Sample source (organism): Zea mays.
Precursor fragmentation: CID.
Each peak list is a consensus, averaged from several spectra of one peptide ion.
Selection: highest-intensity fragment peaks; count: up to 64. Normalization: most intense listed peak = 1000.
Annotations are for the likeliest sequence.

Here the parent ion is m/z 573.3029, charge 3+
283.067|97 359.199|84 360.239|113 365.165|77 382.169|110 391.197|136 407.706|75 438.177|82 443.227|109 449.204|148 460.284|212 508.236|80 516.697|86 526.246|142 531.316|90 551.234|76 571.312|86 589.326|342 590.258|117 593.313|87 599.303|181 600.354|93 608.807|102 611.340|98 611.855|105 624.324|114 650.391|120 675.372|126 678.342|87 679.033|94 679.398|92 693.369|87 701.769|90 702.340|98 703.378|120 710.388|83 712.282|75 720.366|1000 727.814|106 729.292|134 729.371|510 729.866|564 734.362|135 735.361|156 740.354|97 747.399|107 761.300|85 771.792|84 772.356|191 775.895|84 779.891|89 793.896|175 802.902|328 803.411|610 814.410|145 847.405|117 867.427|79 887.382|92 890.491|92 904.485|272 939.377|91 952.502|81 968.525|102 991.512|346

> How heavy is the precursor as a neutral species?
Take the m/z, subtract 1.00728, multiply what remains by 3, and you get 1716.887 Da.

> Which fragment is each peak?
460.284 y4, 589.326 y5, 720.366 y6, 904.485 y8, 991.512 y9, 729.371 y13++, 802.902 y14++, 814.410 b7, 407.706 b7++, 443.227 b8++, 571.312 y5-H2O, 599.303 y11-H2O++, 793.896 y14-H2O++, 867.427 b8-H2O, 729.866 y13++ isotope, 803.411 y14++ isotope

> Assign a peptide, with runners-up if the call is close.
LFELSHSALMETIAR, very high

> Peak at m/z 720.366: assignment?
Assignment for m/z 720.366: y6, i.e. the last 6 residues (METIAR), charge 1+.

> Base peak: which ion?
The ion y6 accounts for m/z 720.366: the last 6 residues (METIAR), charge 1+.

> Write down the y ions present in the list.
y4, y5, y6, y8, y9, y13 and y14.